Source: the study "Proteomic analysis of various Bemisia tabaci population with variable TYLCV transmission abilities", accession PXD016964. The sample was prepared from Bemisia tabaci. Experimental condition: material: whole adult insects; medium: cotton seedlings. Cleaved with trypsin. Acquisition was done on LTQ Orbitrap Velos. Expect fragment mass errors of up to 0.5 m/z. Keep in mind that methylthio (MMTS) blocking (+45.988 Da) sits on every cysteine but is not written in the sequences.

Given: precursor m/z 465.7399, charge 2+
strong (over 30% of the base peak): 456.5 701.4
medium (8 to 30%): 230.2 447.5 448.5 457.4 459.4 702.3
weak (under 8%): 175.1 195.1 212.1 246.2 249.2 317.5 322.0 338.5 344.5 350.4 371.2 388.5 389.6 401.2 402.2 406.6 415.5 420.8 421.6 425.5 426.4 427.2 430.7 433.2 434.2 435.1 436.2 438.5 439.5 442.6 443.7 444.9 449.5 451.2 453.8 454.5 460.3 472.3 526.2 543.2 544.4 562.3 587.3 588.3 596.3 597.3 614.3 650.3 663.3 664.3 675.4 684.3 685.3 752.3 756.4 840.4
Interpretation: TQNQAAAAR
Match confidence: near certain
Precursor error: -2.8 ppm
Bond coverage: 7 of 8
From protein: J domain-containing protein (BEMITA_LOCUS726, A0A9P0A0N6)
Residues the ladder does not order: A8-R9
Fragment matches:
246.2	y2
317.5	y3
388.5	y4
459.4	y5
587.3	y6
701.4	y7
415.5	y8^2+
230.2	b2
543.2	b5
456.5	p-H2O^2+
389.6	y4 13C
460.3	y5 13C
588.3	y6 13C
702.3	y7 13C